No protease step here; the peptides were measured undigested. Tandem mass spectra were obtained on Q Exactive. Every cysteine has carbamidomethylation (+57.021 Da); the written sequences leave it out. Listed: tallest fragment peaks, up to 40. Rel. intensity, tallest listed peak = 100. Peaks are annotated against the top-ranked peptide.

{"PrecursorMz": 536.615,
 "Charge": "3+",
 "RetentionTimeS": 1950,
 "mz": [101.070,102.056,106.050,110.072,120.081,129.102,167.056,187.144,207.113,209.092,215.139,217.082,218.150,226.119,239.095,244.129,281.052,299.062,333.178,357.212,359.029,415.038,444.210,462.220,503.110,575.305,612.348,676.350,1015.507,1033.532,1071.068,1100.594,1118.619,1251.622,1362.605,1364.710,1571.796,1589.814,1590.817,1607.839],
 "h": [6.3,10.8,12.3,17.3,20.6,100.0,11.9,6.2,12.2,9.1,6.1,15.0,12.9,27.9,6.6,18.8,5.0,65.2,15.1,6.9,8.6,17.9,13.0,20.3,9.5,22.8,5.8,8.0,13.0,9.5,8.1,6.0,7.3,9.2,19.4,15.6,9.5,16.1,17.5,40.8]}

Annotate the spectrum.
102.056 (imm(E)); 120.081 (imm(F)); 218.150 (y2); 226.119 (b2-H2O); 244.129 (b2); 333.178 (y3); 357.212 (b3); 444.210 (y4-H2O); 462.220 (y4); 575.305 (y5); 676.350 (y6); 1033.532 (b9); 1251.622 (y11); 1364.710 (y12); 1607.839 (prec)

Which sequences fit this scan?
DKLKEFGNTLEDKA, probability 99%